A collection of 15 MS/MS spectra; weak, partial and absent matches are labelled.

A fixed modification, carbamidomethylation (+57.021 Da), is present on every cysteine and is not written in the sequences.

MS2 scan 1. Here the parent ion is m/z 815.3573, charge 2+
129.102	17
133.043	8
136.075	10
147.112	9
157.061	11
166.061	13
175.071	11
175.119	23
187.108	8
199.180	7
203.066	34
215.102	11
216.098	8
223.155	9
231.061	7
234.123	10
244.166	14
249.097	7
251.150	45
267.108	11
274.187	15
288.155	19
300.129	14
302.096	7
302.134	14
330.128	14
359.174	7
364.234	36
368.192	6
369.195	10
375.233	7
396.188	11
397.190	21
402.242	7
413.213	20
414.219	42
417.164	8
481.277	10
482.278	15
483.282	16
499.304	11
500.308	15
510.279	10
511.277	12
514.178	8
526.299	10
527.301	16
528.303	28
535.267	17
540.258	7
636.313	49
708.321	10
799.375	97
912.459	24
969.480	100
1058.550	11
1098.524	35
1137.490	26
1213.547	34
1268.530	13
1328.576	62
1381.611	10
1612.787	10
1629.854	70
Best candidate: unknown
Measured neutral mass: 1628.700 Da

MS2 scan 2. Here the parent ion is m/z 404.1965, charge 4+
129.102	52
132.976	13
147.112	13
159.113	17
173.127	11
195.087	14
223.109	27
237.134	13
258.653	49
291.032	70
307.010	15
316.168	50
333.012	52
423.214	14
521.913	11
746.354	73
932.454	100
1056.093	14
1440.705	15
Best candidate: TVHGASESVDDQGRR - very likely, 90%
Measured neutral mass: 1612.757 Da
Peak identities:
- 173.127: a2
- 195.087: internal HG
- 237.134: internal VH
- 258.653: y4^2+
- 316.168: y5^2+
- 423.214: y7^2+
- 746.354: y6
- 932.454: y8

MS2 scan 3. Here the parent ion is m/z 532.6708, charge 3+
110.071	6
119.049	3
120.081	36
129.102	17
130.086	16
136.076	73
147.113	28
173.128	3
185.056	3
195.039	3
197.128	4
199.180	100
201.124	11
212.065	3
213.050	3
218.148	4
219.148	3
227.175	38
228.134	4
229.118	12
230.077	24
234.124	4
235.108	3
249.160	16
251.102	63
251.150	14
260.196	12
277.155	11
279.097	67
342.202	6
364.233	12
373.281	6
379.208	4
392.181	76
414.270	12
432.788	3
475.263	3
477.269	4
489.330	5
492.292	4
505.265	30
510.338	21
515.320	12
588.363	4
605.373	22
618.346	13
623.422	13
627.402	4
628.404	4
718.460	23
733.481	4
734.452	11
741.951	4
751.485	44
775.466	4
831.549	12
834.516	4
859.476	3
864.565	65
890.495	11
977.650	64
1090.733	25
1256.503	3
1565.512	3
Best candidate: no confident match
Measured neutral mass: 1594.991 Da

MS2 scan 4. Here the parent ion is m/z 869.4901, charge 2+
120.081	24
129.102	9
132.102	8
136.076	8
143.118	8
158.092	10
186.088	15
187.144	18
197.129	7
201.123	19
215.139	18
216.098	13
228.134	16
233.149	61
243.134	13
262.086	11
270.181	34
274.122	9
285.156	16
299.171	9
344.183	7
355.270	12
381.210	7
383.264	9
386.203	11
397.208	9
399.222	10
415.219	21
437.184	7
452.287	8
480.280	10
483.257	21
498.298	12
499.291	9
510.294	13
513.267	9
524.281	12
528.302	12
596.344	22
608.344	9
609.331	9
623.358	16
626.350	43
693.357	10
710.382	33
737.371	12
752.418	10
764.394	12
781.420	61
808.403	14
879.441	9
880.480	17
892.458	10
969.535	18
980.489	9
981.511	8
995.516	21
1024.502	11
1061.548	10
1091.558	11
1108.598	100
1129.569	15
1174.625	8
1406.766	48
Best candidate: unassigned
Measured neutral mass: 1736.966 Da

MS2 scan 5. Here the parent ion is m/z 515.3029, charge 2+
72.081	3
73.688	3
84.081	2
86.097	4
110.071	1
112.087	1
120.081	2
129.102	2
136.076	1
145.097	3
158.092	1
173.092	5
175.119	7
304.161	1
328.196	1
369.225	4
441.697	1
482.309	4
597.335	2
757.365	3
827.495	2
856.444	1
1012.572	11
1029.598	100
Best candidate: RLNMAVGLR - toss-up, 60%
Measured neutral mass: 1028.591 Da
Peak identities:
- 72.081: Imm-V
- 86.097: Imm-L/I
- 112.087: Imm-R-NH3
- 158.092: y1-NH3
- 175.119: y1
- 328.196: y3-NH3
- 1029.598: prec

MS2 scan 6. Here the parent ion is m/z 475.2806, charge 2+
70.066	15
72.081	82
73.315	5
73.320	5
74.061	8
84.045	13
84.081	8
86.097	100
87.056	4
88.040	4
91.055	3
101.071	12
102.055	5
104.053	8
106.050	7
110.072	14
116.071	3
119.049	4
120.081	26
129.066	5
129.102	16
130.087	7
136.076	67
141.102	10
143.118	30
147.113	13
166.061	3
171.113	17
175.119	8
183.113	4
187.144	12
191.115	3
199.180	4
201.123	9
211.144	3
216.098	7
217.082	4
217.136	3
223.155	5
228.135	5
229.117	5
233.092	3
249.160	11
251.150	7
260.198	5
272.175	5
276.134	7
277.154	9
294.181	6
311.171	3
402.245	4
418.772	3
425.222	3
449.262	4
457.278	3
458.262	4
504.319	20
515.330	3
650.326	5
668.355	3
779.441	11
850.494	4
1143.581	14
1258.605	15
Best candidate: VAGAFPLFK - likely, 80%
Measured neutral mass: 948.547 Da
Peak identities:
- 70.066: Imm-P
- 72.081: Imm-V
- 84.081: Imm-K-NH3
- 86.097: Imm-L/I
- 101.071: internal AG-CO
- 120.081: Imm-F
- 129.066: internal AG
- 129.102: y1-H2O
- 130.087: y1-NH3
- 143.118: a2
- 147.113: y1
- 171.113: b2
- 211.144: internal PL
- 228.135: b3
- 276.134: internal GAF
- 277.154: y2-NH3
- 294.181: y2
- 504.319: y4
- 779.441: y7

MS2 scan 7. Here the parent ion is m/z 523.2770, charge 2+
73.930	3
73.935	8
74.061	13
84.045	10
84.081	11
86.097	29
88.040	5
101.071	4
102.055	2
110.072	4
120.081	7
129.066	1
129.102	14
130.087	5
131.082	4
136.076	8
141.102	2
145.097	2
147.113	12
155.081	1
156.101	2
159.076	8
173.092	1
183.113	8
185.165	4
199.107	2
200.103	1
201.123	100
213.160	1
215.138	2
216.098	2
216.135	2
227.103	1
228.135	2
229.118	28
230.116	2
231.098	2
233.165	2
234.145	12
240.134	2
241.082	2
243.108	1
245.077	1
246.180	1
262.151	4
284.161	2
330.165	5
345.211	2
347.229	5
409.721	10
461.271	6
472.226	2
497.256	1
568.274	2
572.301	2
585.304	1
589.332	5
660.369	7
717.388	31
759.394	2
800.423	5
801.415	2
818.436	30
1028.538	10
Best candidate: no reliable match
Measured neutral mass: 1044.539 Da

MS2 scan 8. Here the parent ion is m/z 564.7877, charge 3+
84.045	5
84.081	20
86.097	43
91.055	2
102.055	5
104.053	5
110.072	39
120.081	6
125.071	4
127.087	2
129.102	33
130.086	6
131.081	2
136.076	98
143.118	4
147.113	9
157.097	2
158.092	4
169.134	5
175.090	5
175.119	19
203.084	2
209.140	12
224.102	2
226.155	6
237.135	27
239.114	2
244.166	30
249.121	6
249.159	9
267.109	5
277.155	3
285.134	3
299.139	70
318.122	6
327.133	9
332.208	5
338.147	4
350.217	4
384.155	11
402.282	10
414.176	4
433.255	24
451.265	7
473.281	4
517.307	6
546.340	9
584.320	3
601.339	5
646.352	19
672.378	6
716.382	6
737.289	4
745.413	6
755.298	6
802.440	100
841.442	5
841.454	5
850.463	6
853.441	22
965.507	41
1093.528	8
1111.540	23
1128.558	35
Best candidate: no peptide assigned
Measured neutral mass: 1691.341 Da

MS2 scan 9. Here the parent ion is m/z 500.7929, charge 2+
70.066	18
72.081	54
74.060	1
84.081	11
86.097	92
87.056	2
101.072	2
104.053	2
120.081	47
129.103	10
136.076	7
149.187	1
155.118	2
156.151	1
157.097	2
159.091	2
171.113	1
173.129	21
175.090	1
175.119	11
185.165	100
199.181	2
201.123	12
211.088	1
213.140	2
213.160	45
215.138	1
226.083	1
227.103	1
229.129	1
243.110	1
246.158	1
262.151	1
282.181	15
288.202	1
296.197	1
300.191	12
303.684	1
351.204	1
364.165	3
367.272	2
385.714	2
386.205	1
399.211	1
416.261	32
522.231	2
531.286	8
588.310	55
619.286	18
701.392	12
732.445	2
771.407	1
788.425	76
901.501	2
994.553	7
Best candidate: VIKEENLR - toss-up, 40%
Measured neutral mass: 999.571 Da
Peak identities:
- 72.081: Imm-V
- 84.081: Imm-K-NH3
- 86.097: Imm-L/I
- 87.056: Imm-N
- 175.119: y1
- 185.165: a2
- 213.160: b2
- 288.202: y2
- 385.714: y6-H2O^2+
- 386.205: y6-NH3^2+
- 531.286: y4
- 788.425: y6
- 901.501: y7

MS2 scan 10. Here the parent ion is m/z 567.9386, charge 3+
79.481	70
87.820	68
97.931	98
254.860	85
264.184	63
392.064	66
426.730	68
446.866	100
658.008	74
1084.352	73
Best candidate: unidentified
Measured neutral mass: 1700.794 Da

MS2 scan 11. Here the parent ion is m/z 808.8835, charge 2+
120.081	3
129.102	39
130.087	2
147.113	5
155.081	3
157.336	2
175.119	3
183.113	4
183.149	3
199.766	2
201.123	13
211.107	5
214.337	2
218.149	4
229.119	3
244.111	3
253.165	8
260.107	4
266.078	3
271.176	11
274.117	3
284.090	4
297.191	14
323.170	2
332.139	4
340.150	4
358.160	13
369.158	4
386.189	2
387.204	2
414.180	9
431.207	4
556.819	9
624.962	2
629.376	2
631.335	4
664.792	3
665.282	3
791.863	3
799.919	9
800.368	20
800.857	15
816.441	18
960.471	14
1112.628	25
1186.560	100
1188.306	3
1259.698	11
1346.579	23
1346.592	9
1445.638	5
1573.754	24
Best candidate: no confident match
Measured neutral mass: 1615.752 Da

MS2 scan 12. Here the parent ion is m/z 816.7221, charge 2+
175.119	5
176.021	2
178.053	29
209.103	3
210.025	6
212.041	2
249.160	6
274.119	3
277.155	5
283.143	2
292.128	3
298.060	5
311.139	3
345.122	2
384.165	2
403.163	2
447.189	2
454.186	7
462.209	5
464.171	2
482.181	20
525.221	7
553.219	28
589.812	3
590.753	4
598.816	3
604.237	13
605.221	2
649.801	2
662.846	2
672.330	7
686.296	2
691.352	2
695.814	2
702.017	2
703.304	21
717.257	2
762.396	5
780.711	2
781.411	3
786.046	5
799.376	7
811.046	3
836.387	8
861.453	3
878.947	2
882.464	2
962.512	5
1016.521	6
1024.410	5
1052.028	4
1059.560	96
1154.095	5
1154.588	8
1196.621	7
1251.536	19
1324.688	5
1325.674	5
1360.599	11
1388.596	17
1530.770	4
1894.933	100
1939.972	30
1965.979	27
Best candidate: no confident match
Measured neutral mass: 1631.430 Da

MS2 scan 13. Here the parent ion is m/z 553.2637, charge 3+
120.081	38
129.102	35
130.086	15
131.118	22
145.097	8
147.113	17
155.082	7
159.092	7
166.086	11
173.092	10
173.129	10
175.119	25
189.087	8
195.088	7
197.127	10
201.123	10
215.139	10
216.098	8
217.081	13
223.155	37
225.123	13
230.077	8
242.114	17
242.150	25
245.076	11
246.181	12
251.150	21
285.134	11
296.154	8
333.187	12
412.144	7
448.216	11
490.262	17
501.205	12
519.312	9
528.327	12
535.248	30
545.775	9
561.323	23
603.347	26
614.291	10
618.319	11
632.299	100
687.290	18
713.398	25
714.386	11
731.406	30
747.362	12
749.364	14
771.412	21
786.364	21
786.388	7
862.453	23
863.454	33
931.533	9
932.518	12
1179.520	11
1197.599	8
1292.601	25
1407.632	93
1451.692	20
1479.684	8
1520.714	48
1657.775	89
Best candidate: none found
Measured neutral mass: 1656.769 Da

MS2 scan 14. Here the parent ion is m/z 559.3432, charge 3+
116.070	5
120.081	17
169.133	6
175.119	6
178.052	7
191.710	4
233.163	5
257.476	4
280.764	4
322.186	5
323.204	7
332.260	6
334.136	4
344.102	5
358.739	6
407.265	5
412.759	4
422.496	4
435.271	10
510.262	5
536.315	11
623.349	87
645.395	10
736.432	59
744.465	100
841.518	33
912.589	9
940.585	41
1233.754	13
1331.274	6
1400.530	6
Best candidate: unidentified
Measured neutral mass: 1675.008 Da

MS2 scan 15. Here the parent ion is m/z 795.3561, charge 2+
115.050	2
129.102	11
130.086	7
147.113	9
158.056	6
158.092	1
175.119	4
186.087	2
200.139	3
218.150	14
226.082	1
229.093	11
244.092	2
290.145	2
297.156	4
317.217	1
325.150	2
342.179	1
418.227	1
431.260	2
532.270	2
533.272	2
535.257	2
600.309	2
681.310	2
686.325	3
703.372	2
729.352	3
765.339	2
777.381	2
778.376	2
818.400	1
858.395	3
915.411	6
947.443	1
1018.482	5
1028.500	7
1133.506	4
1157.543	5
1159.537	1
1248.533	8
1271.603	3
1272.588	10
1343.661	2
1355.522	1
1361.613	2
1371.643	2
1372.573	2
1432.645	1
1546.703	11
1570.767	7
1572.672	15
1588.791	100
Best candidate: unknown
Measured neutral mass: 1588.698 Da

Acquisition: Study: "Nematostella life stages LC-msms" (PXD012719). The sample was taken from Nematostella vectensis. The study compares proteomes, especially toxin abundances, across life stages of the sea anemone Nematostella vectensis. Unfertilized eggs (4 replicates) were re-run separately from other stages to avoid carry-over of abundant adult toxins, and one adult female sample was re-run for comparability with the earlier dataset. Protease: trypsin. Instrument = Q Exactive. Fragment m/z values are singly charged equivalents where a charge could be assigned, and as recorded otherwise.